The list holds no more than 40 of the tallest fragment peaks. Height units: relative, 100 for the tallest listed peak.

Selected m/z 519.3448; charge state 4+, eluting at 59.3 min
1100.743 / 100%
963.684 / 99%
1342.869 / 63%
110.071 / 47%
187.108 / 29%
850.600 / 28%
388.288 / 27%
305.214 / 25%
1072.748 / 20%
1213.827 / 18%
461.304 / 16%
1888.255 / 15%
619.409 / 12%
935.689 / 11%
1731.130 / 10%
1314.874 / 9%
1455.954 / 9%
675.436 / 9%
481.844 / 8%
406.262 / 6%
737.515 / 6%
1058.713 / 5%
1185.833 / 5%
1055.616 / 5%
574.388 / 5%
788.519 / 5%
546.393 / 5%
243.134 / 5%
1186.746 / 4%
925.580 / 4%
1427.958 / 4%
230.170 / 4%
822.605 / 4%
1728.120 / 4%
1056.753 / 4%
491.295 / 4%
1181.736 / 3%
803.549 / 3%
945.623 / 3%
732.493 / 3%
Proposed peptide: (+304.21)-K(+304.21)LIHLEIK(+304.21)PA
Posterior probability: 0.99
Theoretical neutral mass: 2073.3496 Da; Precursor mass error: +0.3 ppm; Intensity explained: 82%; Bonds covered: 8 of 9; Observed mass: 2073.350 Da; Specificity: one end was not made by the enzyme; Order taken from the database: P9-A10
Peak assignments: 1100.743 b4, 963.684 b3, 1342.869 b6, 110.071 immonium H, 187.108 y2, 850.600 b2, 305.214 intact tag, 1072.748 a4, 1213.827 b5, 1888.255 b8, 619.409 y3, 935.689 a3, 1314.874 a6, 1455.954 b7, 675.436 internal EIK(+304.21), 737.515 b1, 1185.833 a5, 788.519 internal LEIK(+304.21), 546.393 internal IK(+304.21), 243.134 internal LE, 1427.958 a7, 822.605 a2, 732.493 y4

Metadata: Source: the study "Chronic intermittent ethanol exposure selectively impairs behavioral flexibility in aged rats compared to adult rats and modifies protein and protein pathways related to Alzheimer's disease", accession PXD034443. Organism of origin: Rattus norvegicus. Proteins were digested with trypsin. The peptides were measured on Q Exactive HF.